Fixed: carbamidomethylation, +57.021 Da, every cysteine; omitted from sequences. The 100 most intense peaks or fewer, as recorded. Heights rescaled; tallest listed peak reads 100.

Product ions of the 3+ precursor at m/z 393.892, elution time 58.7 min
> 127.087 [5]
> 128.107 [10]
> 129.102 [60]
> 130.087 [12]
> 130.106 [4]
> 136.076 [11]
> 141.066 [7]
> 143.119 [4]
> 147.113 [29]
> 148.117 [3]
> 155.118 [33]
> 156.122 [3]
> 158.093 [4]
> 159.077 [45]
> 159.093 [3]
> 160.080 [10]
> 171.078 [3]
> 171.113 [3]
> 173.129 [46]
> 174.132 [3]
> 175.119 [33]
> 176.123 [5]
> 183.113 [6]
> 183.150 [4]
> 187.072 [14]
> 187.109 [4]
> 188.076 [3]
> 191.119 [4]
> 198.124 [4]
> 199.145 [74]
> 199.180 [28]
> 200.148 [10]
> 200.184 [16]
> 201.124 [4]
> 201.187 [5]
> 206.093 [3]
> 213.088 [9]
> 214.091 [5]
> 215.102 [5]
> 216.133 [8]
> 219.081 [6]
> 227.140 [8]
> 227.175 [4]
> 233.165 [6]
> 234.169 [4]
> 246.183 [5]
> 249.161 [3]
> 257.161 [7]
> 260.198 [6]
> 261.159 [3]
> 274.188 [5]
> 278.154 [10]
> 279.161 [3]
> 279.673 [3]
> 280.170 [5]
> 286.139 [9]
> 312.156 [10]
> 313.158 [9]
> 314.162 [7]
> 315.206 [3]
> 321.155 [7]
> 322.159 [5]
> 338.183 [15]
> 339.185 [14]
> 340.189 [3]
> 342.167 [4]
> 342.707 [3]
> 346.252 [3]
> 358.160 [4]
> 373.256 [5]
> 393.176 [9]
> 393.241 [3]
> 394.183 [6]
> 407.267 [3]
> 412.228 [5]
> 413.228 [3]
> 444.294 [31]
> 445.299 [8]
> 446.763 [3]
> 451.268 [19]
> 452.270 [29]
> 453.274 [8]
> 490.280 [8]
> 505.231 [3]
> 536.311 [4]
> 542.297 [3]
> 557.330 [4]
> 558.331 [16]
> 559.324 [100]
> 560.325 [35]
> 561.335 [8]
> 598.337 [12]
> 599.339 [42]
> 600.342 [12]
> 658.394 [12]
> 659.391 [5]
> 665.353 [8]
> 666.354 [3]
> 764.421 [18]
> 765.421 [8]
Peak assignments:
  147.113 y(1) +K
  260.198 y(2) +L
  407.267 y(3) +F
  536.311 y(4) +E
  665.353 y(5) +E
  764.421 y(6) +V
  446.763 y(7)^2+ +K
  490.280 y(8)^2+ +S
  201.124 b(2) +TV
  129.102 y(1)-H2O
  130.087 y(1)-NH3
  183.113 b(2)-H2O
  249.161 b(5)-H2O^2+
  173.129 a(2)
  130.106 y(1)-H2O M+1
  148.117 y(1) M+1
  174.132 a(2) M+1
  666.354 y(5) M+1
  765.421 y(6) M+1
Assignment: TVSKVEEFLK
Conf.: 99%
PTMs: none
Chemical formula: C54H90N12O17
Calculated mass: 1178.6547 Da
Bonds covered: 8 of 9
Observed mass: 1178.654 Da
Order not shown by the fragments: T1-V2

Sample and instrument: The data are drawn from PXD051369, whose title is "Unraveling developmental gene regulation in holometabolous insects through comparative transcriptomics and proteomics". The sample under study is from Bombyx mori. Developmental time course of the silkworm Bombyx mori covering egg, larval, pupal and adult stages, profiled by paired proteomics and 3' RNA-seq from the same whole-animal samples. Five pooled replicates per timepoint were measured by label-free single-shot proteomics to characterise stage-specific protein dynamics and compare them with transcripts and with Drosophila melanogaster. Sample details: material: whole animal; time: pupa, day 3 post-pupation; stage: pupa. Proteolytic enzyme: trypsin. Precursors were fragmented using HCD; instrument: Orbitrap Exploris 480.